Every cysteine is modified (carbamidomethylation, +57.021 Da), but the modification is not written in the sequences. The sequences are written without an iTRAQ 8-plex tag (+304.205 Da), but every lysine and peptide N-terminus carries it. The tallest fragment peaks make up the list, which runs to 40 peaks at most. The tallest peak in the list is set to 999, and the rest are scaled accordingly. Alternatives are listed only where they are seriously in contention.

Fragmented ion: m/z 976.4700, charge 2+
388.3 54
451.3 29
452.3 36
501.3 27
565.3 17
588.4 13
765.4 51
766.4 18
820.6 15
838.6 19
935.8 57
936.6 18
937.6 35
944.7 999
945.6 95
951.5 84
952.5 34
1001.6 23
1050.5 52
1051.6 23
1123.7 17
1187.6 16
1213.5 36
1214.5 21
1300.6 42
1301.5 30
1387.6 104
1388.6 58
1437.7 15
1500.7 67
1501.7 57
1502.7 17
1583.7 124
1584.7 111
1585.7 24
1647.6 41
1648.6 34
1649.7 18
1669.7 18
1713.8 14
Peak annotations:
451.3,y3
452.3,b1
565.3,b2
765.4,y6
766.4,y6 13C
951.5,y8
952.5,y8 13C
1001.6,b6
1050.5,y9
1051.6,y9 13C
1187.6,b8
1213.5,y10
1214.5,y10 13C
1300.6,y11
1387.6,y12
1388.6,y12 13C
1500.7,y13
Sequence: M(+15.99)ISSYVGENAEFER, probability 99%
Molecular formula: C77[13C]7H130N21[15N]O29S
Theoretical neutral mass: 1950.9300 Da
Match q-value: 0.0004
Precursor neutral mass: 1950.925 Da
Order taken from the database: G7-E8, N9-E11, F12-R14

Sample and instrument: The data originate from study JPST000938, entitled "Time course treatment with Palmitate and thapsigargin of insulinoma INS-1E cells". The sample analysed here came from Rattus rattus. The sample: material: INS-1E insulinoma cells; strain: INS-1E. For digestion, trypsin was used. These are CID spectra acquired on LTQ Orbitrap Velos. MS2 resolution: low (0.5 m/z tolerance).